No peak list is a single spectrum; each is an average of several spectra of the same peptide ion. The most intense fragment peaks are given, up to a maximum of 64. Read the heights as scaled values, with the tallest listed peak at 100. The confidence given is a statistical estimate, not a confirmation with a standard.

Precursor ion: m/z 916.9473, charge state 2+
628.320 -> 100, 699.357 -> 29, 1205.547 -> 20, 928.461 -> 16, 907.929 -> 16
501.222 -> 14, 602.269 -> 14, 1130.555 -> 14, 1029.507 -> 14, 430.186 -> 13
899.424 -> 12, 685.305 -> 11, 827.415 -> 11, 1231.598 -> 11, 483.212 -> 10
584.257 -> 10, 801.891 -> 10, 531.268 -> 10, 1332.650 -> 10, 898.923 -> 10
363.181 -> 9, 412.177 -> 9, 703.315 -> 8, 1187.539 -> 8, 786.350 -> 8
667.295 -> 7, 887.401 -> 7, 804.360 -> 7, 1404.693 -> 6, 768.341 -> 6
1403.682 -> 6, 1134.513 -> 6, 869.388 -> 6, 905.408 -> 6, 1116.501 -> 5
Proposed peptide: ETAGAATTTTTQAPPASEK (secure, 99%)
Modified residues: none | Chemical formula: C75H125N21O32 | Matched intensity: 91% | Stretches of unproven order: E1-T2, A3-A5, P15-A16, S17-K19
Identified fragments: 363.181 (y3), 412.177 (b5-18), 430.186 (b5), 483.212 (b6-18), 501.222 (b6), 531.268 (y5), 584.257 (b7-18), 602.269 (b7), 628.320 (y6), 685.305 (b8-18), 699.357 (y7), 703.315 (b8), 786.350 (b9-18), 801.891 (y17^2), 804.360 (b9), 827.415 (y8), 887.401 (b10-18), 905.408 (b10), 907.929 (precursor-18^2), 928.461 (y9), 1029.507 (y10), 1116.501 (b12-18), 1130.555 (y11), 1134.513 (b12), 1187.539 (b13-18), 1205.547 (b13), 1231.598 (y12), 1332.650 (y13), 1403.682 (y14), 1404.693 (y14+i)

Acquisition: The origin of the sample is Zea mays. Fragmentation technique: CID.